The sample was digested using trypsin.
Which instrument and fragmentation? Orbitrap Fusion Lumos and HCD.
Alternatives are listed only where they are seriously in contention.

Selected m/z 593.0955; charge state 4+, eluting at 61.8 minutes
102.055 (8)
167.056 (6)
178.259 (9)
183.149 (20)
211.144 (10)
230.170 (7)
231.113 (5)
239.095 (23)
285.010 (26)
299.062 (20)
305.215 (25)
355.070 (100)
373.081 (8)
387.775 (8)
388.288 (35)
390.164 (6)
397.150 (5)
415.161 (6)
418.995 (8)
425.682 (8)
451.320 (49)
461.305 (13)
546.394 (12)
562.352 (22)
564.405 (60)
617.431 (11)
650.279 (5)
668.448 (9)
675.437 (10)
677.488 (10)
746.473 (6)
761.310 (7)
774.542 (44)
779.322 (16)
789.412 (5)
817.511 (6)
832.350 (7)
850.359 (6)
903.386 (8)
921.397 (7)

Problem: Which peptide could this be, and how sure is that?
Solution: QFSSAEEAALK[TMTpro]EPIIK[TMTpro]
Confidence: 99%

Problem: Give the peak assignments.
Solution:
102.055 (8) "immonium E"
167.056 (6) "unknown"
178.259 (9) "unknown"
183.149 (20) "unknown"
211.144 (10) "unknown"
230.170 (7) "unknown"
231.113 (5) "unknown"
239.095 (23) "unknown"
285.010 (26) "unknown"
299.062 (20) "unknown"
305.215 (25) "tag ion"
355.070 (100) "unknown"
373.081 (8) "unknown"
387.775 (8) "y4 2+"
388.288 (35) "unknown"
390.164 (6) "unknown"
397.150 (5) "unknown"
415.161 (6) "unknown"
418.995 (8) "unknown"
425.682 (8) "unknown"
451.320 (49) "y1"
461.305 (13) "unknown"
546.394 (12) "y2-H2O"
562.352 (22) "unknown"
564.405 (60) "y2"
617.431 (11) "int(ALK[TMTpro])"
650.279 (5) "b6"
668.448 (9) "y6 2+"
675.437 (10) "int(LK[TMTpro]E)"
677.488 (10) "y3"
746.473 (6) "int(ALK[TMTpro]E)"
761.310 (7) "b7-H2O"
774.542 (44) "y4"
779.322 (16) "b7"
789.412 (5) "b12-H2O 2+"
817.511 (6) "unknown"
832.350 (7) "b8-H2O"
850.359 (6) "b8"
903.386 (8) "b9-H2O"
921.397 (7) "b9"

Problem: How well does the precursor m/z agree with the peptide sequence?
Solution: Theoretical m/z 593.0948; mass error +1.3 ppm.

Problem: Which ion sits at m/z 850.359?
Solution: The peak at m/z 850.359 belongs to b8, i.e. the first 8 residues (QFSSAEEA), charge 1+.

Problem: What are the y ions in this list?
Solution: y1, y2, y3, y4 and y6.